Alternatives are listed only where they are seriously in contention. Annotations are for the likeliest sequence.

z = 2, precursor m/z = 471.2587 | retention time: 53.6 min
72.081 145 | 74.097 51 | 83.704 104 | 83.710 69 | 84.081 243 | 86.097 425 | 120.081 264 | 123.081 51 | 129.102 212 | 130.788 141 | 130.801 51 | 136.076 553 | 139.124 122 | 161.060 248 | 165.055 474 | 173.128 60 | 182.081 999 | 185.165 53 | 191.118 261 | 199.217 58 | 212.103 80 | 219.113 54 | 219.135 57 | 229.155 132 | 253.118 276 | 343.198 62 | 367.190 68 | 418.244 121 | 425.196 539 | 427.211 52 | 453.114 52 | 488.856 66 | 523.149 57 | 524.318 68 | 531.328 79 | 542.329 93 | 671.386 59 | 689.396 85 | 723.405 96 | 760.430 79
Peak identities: [(182.081, "y1+ +Y"), (253.118, "y2+ +A"), (723.405, "y7+"), (219.113, "b2+ +AF"), (418.244, "b4+ +KA"), (531.328, "b5+ +I"), (689.396, "b7+ +GT"), (760.430, "b8+ +A"), (671.386, "b7-H2O+"), (191.118, "a2+"), (343.198, "int(AIGT)"), (84.081, "immonium K-NH3"), (86.097, "immonium L/I"), (120.081, "immonium F"), (136.076, "immonium Y")]
Matches:
  AFKAIGTAY (confidence 0.99)
Mods: none
Elemental formula: C45H68N10O12
Share of listed intensity explained: 54%
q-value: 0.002

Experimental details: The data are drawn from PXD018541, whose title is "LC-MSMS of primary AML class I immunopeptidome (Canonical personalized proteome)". Origin (species): Homo sapiens. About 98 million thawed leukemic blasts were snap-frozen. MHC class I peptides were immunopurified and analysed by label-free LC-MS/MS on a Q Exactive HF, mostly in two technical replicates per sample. The samples were not digested with a protease. Instrument used: Q Exactive HF.